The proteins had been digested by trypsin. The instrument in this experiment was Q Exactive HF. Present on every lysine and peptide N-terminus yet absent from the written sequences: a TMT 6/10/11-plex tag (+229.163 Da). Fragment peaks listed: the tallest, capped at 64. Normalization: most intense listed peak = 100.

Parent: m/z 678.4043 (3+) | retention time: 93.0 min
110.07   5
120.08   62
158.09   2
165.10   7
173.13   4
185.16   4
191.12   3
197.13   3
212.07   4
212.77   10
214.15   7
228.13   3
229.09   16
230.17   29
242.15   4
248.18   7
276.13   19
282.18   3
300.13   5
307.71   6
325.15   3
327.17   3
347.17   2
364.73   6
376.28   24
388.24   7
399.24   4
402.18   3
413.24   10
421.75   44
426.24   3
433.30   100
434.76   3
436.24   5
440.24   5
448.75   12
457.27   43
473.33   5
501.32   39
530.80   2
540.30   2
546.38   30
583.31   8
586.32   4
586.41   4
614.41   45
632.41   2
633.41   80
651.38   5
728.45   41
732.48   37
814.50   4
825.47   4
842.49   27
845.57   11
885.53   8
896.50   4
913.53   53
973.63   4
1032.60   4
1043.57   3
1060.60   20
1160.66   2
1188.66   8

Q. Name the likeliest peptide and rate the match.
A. ASLINNAFQLVSIGK
Confidence: 99%
Competing matches: none

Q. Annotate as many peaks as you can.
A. y2 (433.30); y4 (633.41); F immonium (120.08); b7 (913.53); b4 (614.41); b5 (728.45); b3 (501.32); y5 (732.48); y3 (546.38); intact tag (230.17); b6 (842.49); y1 (376.28); b8 (1060.60); FQ internal (276.13); NN internal (229.09); y6 (845.57); b9 (1188.66); a7 (885.53); QL-CO internal (214.15); b2 (388.24); a3 (473.33); NNA internal (300.13); QL internal (242.15); a6 (814.50); b7-NH3 (896.50); a8 (1032.60); y7 (973.63); a4 (586.41); b6-NH3 (825.47); IN internal (228.13); b8-NH3 (1043.57); a9 (1160.66); AFQ internal (347.17)

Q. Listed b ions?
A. b2, b3, b4, b5, b6, b7, b8 and b9.

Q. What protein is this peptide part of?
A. Endoplasmic reticulum aminopeptidase 1 (ERAP1, A0A9L0QXU6), residues 730 to 744.

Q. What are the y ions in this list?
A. y1, y2, y3, y4, y5, y6 and y7.

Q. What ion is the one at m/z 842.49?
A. That's b6 at m/z 842.49, in other words the first 6 residues (ASLINN), charge 1+.